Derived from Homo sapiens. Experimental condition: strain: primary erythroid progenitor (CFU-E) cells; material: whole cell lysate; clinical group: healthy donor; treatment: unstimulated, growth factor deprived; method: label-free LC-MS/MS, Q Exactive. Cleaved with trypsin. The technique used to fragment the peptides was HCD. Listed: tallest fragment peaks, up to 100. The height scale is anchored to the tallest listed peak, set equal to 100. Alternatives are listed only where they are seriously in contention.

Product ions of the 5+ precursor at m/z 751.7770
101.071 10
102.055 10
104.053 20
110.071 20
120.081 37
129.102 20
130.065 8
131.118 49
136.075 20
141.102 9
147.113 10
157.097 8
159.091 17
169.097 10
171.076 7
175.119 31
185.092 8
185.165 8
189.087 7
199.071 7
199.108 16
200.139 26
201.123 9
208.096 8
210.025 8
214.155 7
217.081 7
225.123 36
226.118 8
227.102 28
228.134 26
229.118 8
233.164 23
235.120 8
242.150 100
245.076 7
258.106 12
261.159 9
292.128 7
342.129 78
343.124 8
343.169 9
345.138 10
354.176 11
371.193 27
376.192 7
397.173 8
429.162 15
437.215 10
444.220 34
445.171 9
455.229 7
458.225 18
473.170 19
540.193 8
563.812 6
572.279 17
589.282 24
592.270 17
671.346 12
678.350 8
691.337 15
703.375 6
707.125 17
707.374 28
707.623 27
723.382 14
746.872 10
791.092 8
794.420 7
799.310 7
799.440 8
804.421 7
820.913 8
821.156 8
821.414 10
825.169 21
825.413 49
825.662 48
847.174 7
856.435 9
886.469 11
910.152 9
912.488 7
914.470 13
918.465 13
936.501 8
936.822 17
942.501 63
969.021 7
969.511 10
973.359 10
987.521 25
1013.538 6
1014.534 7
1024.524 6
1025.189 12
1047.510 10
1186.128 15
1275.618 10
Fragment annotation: 175.119 y1 +R, 444.220 y4 +PGD, 572.279 y5 +Q, 671.346 y6 +V, 799.440 y7 +K, 914.470 y8 +D, 1013.538 y9 +V, 563.812 y10^2+ +L, 678.350 y12^2+ +ND, 746.872 y13^2+ +H, 969.021 y17^2+, 1186.128 y21^2+, 791.092 y21^3+, 886.469 y24^3+ +GQT, 910.152 y25^3+ +A, 942.501 y26^3+ +P, 1024.524 y28^3+ +DM, 242.150 b2 +LQ, 371.193 b3 +E, 458.225 b4 +S, 225.123 b2-NH3, 214.155 a2, 226.118 int(PAG), 342.129 int(PED), 345.138 int(QES), 354.176 int(PAGQ), 429.162 int(SPED), 437.215 int(TPHT), 473.170 int(PEDM), 101.071 Q immonium, 102.055 E immonium, 104.053 M immonium, 110.071 H immonium, 120.081 F immonium, 1014.534 y9 M+1
Putative IDs:
1. LQESPEDMPAGQTPHTVILFAHNDLVDKVQPGDR - very high
Molecular formula: C163H256N46O54S | Monoisotopic mass: 3753.8421 Da | Mass error: +1.7 ppm | Explained intensity: 44% | Taxon: Homo sapiens | Neutral mass: 3753.849 Da